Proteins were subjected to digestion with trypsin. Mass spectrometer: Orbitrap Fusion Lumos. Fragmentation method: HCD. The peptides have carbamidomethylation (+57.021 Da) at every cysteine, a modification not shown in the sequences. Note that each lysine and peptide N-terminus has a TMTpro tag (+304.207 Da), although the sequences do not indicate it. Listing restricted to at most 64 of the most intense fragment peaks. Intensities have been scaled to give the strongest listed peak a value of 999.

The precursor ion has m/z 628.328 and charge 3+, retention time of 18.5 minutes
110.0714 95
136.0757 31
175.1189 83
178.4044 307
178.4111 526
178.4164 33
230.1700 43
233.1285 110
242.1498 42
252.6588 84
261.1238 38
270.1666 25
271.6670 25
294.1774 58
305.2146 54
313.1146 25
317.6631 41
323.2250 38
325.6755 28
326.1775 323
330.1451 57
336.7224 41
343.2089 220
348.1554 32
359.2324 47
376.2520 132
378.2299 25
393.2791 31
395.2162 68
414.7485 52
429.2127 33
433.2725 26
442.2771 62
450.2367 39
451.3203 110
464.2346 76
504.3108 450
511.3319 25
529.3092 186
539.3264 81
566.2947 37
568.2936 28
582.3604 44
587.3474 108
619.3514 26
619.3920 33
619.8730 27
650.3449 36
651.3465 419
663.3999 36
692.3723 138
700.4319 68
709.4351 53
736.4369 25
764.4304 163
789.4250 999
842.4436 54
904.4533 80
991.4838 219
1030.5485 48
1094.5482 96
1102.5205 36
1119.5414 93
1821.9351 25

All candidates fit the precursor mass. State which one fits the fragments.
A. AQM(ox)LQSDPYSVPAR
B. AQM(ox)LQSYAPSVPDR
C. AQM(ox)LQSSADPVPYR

A, i.e. AQM(ox)LQSDPYSVPAR.

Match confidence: very strong, 99%
Fragment annotation:
136.0757  Y immonium
175.1189  y1
233.1285  internal PY-CO
242.1498  internal LQ
261.1238  internal PY
305.2146  cleaved tag
330.1451  internal PYS-H2O
343.2089  y3
348.1554  internal PYS
376.2520  b1
395.2162  y7^2+
442.2771  y4
504.3108  b2
529.3092  y5
587.3474  b3-CH4SO
651.3465  b3
692.3723  y6
700.4319  b4-CH4SO
736.4369  a4
764.4304  b4
789.4250  y7
904.4533  y8
991.4838  y9
1030.5485  b7-CH4SO
1094.5482  b7
1102.5205  y10-NH3
1119.5414  y10